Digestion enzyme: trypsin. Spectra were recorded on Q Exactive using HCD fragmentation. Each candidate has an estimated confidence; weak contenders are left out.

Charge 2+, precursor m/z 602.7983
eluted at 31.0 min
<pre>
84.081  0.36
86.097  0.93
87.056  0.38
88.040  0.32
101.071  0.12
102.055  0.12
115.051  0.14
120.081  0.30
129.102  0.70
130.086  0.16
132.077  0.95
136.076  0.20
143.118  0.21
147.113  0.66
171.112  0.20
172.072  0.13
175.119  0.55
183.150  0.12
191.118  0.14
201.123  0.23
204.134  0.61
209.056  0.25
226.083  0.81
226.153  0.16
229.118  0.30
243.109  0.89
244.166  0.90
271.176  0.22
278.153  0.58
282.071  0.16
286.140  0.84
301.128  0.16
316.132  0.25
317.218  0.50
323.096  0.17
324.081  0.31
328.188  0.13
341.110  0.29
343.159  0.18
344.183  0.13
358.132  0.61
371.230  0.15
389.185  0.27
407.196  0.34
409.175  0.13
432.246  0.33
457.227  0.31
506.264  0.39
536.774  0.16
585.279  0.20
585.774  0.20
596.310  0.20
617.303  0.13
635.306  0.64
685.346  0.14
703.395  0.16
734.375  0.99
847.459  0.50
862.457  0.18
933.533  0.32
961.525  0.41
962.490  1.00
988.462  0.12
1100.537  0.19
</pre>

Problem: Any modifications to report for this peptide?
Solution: No, nothing to report.

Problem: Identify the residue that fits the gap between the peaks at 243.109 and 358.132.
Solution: With a residue mass of 115.027, aspartate (D) matches the gap of 115.023.

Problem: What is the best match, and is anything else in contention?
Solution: NQDIVEVEMK
Certainty: 0.99

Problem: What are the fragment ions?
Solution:
84.081,imm K-NH3
86.097,imm L/I
87.056,a1
88.040,imm D
101.071,imm Q
102.055,imm E
129.102,y1-H2O
130.086,y1-NH3
147.113,y1
201.123,internal-DI-CO
226.083,b2-NH3
229.118,internal-DI
243.109,b2
278.153,y2
328.188,internal-DIV
341.110,b3-NH3
358.132,b3
389.185,y3-H2O
407.196,y3
457.227,internal-DIVE
506.264,y4
536.774,y9-H2O++
635.306,y5
734.375,y6
847.459,y7
962.490,y8

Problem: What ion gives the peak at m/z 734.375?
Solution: The peak at m/z 734.375 is assigned to y6, which represents the last 6 residues (VEVEMK), charge 1+.

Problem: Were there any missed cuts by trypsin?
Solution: None.

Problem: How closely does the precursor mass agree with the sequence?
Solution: The deviation from the calculated m/z of 602.7975 is +1.3 ppm.

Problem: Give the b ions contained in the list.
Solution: b2 and b3.